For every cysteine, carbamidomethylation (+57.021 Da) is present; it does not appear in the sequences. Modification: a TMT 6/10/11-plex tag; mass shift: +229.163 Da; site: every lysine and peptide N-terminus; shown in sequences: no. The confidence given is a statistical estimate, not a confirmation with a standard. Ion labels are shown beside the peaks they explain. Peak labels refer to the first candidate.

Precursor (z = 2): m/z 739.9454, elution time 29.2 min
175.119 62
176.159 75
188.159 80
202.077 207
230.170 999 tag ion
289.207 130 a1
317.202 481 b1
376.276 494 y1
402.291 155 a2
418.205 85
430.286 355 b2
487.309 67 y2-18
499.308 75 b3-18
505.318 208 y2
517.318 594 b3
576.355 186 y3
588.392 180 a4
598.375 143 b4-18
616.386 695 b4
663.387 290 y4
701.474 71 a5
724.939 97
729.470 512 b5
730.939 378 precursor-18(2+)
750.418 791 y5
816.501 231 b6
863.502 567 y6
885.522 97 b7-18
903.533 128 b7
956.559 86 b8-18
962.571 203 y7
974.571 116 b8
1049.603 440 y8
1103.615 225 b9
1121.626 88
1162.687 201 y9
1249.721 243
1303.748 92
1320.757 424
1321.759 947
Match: SLSVISSAEK
Confidence in the match: confident
Modified residues: only the fixed ones; Elemental formula: C59[13C]8H117N13[15N]2O21; Calculated mass: 1477.8758 Da; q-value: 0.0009; Protein: Uncharacterized protein (EU348_07125, A0A411DKT2); Peptide ends: one end was not made by the enzyme; Order not shown by the fragments: none

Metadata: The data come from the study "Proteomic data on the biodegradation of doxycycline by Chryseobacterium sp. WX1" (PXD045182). Sample source (organism): Chryseobacterium sp. P567. A doxycycline-degrading bacterium, Chryseobacterium sp. WX1, was studied to understand the molecular basis of doxycycline degradation. Cells were grown in triplicate in degradation medium with or without doxycycline (50 mg/L) for 24 h, and proteomes were compared by TMT-labelled quantitative proteomics, with the pooled TMT sample fractionated into 14 runs. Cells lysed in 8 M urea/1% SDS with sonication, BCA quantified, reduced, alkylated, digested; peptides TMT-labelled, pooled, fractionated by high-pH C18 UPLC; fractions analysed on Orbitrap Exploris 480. Sample details: strain: WX1; material: cells; time: 24 h; medium: doxycycline degradation medium. The peptides come from proteins digested with trypsin. Instrument: Orbitrap Exploris 480, HCD.